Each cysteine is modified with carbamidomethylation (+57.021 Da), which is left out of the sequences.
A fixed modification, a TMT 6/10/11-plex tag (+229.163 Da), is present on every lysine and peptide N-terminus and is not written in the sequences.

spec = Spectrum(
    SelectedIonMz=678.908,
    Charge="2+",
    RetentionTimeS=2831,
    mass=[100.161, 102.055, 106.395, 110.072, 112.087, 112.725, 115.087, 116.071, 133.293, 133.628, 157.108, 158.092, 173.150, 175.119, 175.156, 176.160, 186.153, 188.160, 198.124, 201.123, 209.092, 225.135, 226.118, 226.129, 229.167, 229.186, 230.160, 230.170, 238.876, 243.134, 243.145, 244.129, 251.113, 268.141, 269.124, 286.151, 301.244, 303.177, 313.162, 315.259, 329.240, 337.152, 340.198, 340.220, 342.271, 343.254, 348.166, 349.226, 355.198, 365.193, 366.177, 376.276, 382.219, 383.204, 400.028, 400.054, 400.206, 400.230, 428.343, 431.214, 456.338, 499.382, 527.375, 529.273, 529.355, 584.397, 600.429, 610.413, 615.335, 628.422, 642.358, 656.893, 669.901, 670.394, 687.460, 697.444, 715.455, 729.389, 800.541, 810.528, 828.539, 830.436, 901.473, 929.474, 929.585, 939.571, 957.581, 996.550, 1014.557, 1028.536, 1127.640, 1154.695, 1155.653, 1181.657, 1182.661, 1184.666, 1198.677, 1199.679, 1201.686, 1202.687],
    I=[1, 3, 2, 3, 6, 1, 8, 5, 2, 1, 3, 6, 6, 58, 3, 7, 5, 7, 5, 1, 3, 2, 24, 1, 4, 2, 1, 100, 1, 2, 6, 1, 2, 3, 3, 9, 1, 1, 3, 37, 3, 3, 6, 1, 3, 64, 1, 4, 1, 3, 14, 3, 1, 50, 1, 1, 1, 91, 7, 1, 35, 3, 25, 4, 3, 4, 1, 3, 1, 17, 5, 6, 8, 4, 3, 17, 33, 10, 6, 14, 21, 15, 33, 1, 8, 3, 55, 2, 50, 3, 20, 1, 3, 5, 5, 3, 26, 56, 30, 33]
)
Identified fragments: 175.119 [y1 +R], 303.177 [y2 +Q], 400.230 [y3 +P], 529.273 [y4 +E], 642.358 [y5 +L], 729.389 [y6 +S], 830.436 [y7 +T], 901.473 [y8 +A], 1014.557 [y9 +L], 343.254 [b1 +L], 456.338 [b2 +L], 527.375 [b3 +A], 628.422 [b4 +T], 715.455 [b5 +S], 828.539 [b6 +L], 957.581 [b7 +E], 157.108 [y1-H2O], 158.092 [y1-NH3], 286.151 [y2-NH3], 382.219 [y3-H2O], 383.204 [y3-NH3], 996.550 [y9-H2O], 610.413 [b4-H2O], 697.444 [b5-H2O], 810.528 [b6-H2O], 939.571 [b7-H2O], 315.259 [a1], 428.343 [a2], 499.382 [a3], 600.429 [a4], 687.460 [a5], 800.541 [a6], 929.585 [a7], 669.901 [parent-H2O²⁺], 670.394 [parent-NH3²⁺], 198.124 [internal-PQ-CO], 201.123 [internal-SL], 226.118 [internal-PQ], 243.134 [internal-LE], 431.214 [internal-TSLE], 102.055 [imm E], 112.087 [imm R-NH3], 230.170 [tag ion]
Best match: LLATSLEPQR (0.99)
Modified residues: only the fixed ones
Formula: C57[13C]4H106N15[15N]O18
Bond coverage: 9 of 9
From protein: Sialic acid binding Ig like lectin 1 (Siglec1, A0ABK0M248)
Protein's organism: Rattus norvegicus

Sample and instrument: The origin of the sample is Rattus norvegicus. Enzyme used for proteolysis: trypsin. Acquisition details: instrument Q Exactive, fragmentation HCD.